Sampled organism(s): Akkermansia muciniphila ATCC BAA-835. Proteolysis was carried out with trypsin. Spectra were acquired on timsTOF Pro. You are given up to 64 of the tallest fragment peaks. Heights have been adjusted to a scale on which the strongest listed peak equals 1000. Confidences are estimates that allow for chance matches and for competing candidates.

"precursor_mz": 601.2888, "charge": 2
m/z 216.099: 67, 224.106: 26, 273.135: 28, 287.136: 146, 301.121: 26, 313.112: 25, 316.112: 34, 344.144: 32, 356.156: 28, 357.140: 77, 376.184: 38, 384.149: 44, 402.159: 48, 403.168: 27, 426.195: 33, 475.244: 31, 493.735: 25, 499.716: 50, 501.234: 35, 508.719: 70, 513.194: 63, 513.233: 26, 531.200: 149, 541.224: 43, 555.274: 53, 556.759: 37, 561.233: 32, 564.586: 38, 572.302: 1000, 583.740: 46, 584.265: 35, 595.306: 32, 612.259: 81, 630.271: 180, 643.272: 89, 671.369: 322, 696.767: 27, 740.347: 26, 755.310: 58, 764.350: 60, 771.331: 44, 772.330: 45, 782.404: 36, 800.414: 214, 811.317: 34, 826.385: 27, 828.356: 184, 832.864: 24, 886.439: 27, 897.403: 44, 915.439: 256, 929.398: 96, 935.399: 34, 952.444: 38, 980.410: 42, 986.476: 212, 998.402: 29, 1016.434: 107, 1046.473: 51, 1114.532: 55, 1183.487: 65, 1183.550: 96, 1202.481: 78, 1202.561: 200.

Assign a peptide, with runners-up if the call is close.
1. SGAADEVPVNDK, confident

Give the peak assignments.
216.099: b3, 287.136: b4, 316.112: internal ADE, 344.144: internal DEV, 376.184: y3, 384.149: b5-H2O, 402.159: b5, 426.195: internal PVND, 475.244: y4, 493.735: y9++, 513.194: b6-H2O, 531.200: b6, 555.274: y5-NH3, 572.302: y5, 612.259: b7-H2O, 630.271: b7, 671.369: y6, 782.404: y7-H2O, 800.414: y7, 826.385: b9, 915.439: y8, 986.476: y9, 1114.532: y11

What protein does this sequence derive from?
Carbamoyl phosphate synthase large chain (carB, B2UPH5), residues 541 to 552.

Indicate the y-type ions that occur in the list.
y3, y4, y5, y6, y7, y8, y9 and y11.

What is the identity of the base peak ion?
The ion observed at m/z 572.302 is y5. It represents the last 5 residues (PVNDK), charge 1+.